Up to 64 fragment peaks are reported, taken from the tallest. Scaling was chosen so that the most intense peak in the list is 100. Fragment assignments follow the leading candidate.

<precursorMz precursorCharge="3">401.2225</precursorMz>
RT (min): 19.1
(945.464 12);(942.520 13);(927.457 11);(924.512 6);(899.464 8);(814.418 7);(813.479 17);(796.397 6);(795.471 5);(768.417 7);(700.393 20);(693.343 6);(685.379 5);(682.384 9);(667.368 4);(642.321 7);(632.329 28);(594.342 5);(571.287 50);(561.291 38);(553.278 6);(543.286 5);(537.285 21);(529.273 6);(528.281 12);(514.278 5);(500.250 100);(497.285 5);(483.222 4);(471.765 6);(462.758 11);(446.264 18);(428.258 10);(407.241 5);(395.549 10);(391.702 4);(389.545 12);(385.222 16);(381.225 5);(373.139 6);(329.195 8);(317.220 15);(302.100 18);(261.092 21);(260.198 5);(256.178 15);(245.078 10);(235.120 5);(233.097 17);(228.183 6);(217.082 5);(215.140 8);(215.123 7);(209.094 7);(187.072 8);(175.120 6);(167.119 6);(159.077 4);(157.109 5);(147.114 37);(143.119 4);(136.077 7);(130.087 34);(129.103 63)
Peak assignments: 129.103 is y1-H2O, 130.087 is y1-NH3, 136.077 is immonium Y, 147.114 is y1, 381.225 is y3, 395.549 is prec-NH3^3, 407.241 is y6^2, 462.758 is y7-H2O^2, 471.765 is y7^2, 528.281 is b8^2, 537.285 is y8^2, 700.393 is y5, 813.479 is y6, 924.512 is y7-H2O, 942.520 is y7
Best hit: KMEIYRPHK
Certainty: very high, 99%
Monoisotopic mass: 1200.6437 Da | Precursor mass error: +1.6 ppm | Intensity explained: 31% | Backbone bonds with an ion: 6 of 8 | Residues the ladder does not order: Y5-R6, P7-H8

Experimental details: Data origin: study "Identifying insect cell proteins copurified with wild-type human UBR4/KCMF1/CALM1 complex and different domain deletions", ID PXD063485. Organism of origin: Trichoplusia ni. Experimental condition: strain: High Five cells; material: purified recombinant human UBR4/KCMF1/CALM1 complex with copurified insect proteins; extract: HisTrap affinity and size-exclusion purification. Proteins were subjected to digestion with trypsin. Peptides were fragmented with HCD and the spectra were recorded on Orbitrap Exploris 480.